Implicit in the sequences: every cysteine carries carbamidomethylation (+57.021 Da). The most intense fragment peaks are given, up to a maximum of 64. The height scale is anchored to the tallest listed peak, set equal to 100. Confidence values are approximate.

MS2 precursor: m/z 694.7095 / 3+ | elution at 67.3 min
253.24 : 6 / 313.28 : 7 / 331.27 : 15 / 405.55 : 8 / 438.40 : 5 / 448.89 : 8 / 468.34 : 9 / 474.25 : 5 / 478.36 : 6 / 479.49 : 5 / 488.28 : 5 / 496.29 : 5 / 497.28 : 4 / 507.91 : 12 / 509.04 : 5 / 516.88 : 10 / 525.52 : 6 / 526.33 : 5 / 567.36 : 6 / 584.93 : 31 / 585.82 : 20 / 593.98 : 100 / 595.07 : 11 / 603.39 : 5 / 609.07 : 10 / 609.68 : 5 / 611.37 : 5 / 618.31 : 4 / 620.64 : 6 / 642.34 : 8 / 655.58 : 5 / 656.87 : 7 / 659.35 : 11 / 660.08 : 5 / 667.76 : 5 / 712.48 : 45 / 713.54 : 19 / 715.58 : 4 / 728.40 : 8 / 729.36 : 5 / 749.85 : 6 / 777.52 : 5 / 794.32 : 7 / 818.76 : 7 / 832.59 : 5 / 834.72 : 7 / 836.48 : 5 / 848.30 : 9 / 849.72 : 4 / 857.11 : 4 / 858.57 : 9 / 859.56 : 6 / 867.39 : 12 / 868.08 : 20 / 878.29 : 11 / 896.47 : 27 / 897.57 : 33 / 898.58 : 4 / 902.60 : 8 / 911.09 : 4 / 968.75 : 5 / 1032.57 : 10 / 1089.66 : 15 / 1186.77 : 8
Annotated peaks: 496.29 is y3, 567.36 is y4, 848.30 is y7, 1032.57 is y9, 1089.66 is y10, 1186.77 is y11, 593.98 is y11^2+, 468.34 is b4, 712.48 is b6, 896.47 is b8, 448.89 is b8^2+, 867.39 is b17^2+, 968.75 is b18^2+, 331.27 is y2-H2O, 478.36 is y3-H2O, 507.91 is y9-H2O^2+, 584.93 is y11-H2O^2+, 253.24 is b2-NH3, 609.07 is b12-H2O^2+, 516.88 is y9^2+ or b10-H2O^2+, 858.57 is y16^2+ or b17-H2O^2+, 713.54 is b6 M+1
Candidates:
#1 LRPTPFPSPGPSPALAFW(+15.99)K (prob. 75%)
Measured neutral mass: 2081.107 Da

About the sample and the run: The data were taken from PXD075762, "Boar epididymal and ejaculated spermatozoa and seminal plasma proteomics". The sample originates from Sus scrofa domesticus. Conditions of this sample: strain: Pietrain; material: epididymal spermatozoa; health: mature fertile; fraction: gel band 14; extract: SDS extraction, SDS-PAGE in-gel tryptic digest. Peptides were generated by digestion with trypsin. Instrument: LTQ Orbitrap Velos, CID. Fragments were measured at unit resolution, so match them within 0.5 m/z.